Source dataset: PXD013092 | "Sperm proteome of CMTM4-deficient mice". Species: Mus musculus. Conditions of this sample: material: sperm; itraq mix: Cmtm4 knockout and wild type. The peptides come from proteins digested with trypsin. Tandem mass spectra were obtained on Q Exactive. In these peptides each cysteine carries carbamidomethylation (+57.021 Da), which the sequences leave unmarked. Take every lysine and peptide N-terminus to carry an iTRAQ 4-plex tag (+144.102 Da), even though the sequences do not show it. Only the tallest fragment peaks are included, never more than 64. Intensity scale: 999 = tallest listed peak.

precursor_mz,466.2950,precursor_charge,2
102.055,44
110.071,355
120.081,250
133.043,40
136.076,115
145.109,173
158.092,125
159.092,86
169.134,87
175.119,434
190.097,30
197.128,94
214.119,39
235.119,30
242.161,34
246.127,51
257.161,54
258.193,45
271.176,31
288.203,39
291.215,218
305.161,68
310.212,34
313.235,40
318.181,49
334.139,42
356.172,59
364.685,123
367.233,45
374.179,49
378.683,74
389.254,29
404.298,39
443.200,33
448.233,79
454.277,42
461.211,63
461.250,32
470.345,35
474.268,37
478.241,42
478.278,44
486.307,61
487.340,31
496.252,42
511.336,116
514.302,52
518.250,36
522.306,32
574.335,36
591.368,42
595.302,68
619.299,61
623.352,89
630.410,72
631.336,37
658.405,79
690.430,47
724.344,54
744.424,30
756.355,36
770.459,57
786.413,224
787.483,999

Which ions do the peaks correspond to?
| m/z | ion |
|---|---|
| 175.119 | y1 +R |
| 478.278 | y4 +GFV |
| 690.430 | y6 +VL |
| 242.161 | b1 +P |
| 511.336 | b4 +VLG |
| 658.405 | b5 +F |
| 158.092 | y1-NH3 |
| 257.161 | y2-NH3 |
| 461.250 | y4-NH3 |
| 574.335 | y5-NH3 |
| 313.235 | a2 |
| 630.410 | a5 |
| 318.181 | int(LGF) |
| 120.081 | immonium F |
| 145.109 | intact tag |

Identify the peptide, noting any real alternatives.
PVLGFVR
ID confidence: 99%

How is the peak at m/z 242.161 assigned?
The peak at m/z 242.161 is assigned to b1, which represents the first residue (P), charge 1+.

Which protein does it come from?
Band 3 anion transport protein (Slc4a1, P04919), residues 253 to 259.